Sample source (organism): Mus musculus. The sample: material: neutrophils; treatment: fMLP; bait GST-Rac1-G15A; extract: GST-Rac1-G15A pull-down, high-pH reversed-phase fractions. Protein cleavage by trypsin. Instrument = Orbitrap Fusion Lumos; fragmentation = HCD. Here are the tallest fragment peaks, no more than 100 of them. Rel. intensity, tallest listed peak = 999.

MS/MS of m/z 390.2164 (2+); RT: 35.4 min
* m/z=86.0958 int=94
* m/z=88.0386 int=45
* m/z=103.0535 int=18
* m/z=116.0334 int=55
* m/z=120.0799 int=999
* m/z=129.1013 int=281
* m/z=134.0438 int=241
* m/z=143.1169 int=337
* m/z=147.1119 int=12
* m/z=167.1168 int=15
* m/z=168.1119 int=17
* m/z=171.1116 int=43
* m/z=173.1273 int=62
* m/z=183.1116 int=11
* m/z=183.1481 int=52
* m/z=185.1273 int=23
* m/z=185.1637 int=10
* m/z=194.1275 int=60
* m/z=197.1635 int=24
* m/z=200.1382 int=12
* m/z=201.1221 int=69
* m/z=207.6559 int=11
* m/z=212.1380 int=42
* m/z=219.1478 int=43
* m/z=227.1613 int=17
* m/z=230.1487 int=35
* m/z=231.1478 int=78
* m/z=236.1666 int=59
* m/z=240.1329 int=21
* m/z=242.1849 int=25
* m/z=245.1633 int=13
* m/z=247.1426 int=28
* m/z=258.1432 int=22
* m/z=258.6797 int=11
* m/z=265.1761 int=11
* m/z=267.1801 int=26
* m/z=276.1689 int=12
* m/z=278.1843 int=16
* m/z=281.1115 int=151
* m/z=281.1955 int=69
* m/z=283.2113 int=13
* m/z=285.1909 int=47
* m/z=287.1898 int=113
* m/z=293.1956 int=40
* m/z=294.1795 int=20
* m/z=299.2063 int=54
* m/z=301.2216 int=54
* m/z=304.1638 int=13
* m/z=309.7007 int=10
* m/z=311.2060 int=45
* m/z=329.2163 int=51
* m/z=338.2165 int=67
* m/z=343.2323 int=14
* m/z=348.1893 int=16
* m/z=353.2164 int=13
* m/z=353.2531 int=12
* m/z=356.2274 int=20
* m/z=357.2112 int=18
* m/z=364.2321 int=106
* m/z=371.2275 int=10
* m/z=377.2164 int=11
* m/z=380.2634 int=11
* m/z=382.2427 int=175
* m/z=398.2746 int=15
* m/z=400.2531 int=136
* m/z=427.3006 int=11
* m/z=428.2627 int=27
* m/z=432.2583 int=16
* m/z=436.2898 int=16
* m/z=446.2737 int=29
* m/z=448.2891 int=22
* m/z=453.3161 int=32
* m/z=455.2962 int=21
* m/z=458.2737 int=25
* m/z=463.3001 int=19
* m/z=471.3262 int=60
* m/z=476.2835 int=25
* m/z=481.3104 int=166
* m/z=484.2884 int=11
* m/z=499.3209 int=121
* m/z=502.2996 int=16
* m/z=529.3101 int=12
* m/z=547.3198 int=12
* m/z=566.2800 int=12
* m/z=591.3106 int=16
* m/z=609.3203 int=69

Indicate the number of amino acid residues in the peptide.
Peptide length = 7 residues.

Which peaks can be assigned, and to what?
L/I immonium = 86.10, D immonium = 88.04, y1-H2O = 116.03, F immonium = 120.08, y1 = 134.04, a2 = 143.12, b2 = 171.11, int. TV-CO = 173.13, int. TV-H2O = 183.11, int. TV = 201.12, int. KT-H2O = 212.14, int. VF-CO = 219.15, int. KT = 230.15, int. LK = 242.18, int. VF = 247.14, y2 = 281.11, b3-H2O = 281.20, b3 = 299.21, int. KTV-H2O = 311.21, int. KTV = 329.22, int. LKT = 343.23, int. TVF = 348.19, b4-H2O = 382.24, b4 = 400.25, a5 = 471.33, int. KTVF = 476.28, b5-H2O = 481.31, b5 = 499.32, y5-H2O = 591.31, y5 = 609.32

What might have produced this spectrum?
GLKTVFD
How sure: fairly high, 90%

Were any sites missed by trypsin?
1 left uncut: after K3.

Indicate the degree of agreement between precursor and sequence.
The m/z should be 390.2185 in theory, so the error is -5.5 ppm.

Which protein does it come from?
Rho-related GTP-binding protein RhoQ (Rhoq, Q8R527), residues 170 to 176; it is shared, with other genes numbering 3.

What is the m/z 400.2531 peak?
m/z 400.2531 is b4: the first 4 residues (GLKT), charge 1+.